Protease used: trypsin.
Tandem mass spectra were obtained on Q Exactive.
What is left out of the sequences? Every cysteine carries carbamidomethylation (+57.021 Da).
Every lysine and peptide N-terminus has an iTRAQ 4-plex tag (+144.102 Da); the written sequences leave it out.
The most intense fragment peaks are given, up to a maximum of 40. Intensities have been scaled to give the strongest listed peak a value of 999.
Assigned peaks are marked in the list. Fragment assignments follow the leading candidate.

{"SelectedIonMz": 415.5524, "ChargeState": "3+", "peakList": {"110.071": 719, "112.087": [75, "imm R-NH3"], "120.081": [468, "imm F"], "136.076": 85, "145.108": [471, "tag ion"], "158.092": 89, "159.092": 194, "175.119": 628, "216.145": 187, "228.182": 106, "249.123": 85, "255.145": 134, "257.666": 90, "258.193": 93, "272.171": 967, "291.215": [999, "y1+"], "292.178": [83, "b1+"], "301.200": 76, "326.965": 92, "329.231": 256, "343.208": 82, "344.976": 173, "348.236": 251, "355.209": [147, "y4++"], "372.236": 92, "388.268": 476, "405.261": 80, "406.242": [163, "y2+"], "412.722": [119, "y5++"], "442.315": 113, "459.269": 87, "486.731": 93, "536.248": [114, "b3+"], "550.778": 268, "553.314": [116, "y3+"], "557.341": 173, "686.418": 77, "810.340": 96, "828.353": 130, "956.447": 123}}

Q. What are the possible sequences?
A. FEDRFDK
Est. probability: 0.90

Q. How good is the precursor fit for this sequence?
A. Expected m/z 415.5553; deviation -7.0 ppm.